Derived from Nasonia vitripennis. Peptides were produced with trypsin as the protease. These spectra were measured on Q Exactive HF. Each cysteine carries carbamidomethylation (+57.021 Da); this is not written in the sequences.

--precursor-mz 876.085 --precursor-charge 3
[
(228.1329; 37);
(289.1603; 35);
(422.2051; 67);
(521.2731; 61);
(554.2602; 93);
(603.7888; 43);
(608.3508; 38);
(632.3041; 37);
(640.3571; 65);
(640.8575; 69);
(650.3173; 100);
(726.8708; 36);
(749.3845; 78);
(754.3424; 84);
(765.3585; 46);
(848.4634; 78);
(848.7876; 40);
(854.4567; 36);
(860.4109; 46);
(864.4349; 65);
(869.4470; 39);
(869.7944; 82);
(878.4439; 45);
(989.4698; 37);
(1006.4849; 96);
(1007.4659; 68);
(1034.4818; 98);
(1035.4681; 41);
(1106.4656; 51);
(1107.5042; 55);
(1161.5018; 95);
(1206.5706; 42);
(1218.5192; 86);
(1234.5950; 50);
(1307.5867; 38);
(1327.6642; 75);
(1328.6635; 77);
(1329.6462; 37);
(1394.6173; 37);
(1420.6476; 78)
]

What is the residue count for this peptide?
23 residues.

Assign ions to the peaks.
422.21 is y3+, 521.27 is y4+, 650.32 is y5+, 749.38 is y6+, 1006.48 is y8+, 1234.60 is y10+, 1420.65 is y12+, 765.36 is b7+, 864.43 is b8+, 1107.50 is b10+, 554.26 is b10++, 1206.57 is b11+, 603.79 is b11++, 632.30 is b12++, 754.34 is b14++, 860.41 is y7-NH3+, 989.47 is y8-NH3+, 228.13 is internal QV

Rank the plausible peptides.
GKENHAQVQDVGEDLEQVEVM[+15.9949]QK
Certainty: very high, 99%

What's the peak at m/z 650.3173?
At m/z 650.3173 the ion is y5+, which denotes the last 5 residues (EVMQK), charge 1+.